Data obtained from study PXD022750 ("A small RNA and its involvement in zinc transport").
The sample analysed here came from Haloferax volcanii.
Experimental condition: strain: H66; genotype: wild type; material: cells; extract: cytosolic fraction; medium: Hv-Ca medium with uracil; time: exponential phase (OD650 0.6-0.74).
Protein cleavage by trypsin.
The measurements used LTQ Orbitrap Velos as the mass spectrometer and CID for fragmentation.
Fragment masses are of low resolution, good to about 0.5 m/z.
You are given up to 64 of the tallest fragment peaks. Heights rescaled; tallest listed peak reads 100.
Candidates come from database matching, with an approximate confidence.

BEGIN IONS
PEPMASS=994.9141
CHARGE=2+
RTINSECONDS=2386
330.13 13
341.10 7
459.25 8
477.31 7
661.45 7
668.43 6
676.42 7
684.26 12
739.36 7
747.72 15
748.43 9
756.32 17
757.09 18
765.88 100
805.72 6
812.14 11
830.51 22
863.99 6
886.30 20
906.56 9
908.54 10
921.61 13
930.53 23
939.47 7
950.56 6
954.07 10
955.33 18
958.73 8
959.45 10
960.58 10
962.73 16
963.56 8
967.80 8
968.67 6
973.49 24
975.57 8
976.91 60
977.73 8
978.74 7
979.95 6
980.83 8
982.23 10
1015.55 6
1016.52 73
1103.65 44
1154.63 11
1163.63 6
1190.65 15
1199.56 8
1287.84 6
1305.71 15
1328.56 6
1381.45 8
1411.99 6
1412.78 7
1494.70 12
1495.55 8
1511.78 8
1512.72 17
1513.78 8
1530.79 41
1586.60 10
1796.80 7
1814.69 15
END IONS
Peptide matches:
1) [Acetyl]-SAEEPQDSSPEEEEDLR (confidence 99%)
Modified residues: acetylation on the N-terminus | Formula: C79H121N21O39 | Monoisotopic mass: 1987.8131 Da | Error: +0.3 ppm | Matched intensity: 58% | Backbone bonds with an ion: 11 of 16 | Protein: Small ribosomal subunit protein uS13 (rps13, A0A8T5CY04) | Position in protein: 2-18 | Observed mass: 1987.814 Da | Order not shown by the fragments: A2-E3, P5-Q6, P10-E11, D15-L16
Fragment annotation: 330.13 b3, 459.25 b4, 661.45 y5, 684.26 b6, 757.09 y13-H2O++, 765.88 y13++, 830.51 y14++, 886.30 b8, 921.61 y16-H2O++, 930.53 y16++, 955.33 b9-H2O, 973.49 b9, 1016.52 y8, 1103.65 y9, 1190.65 y10, 1199.56 b11, 1305.71 y11, 1328.56 b12, 1512.72 y13-H2O, 1513.78 y13-H2O 13C, 1530.79 y13, 1586.60 b14, 1796.80 b16-H2O, 1814.69 b16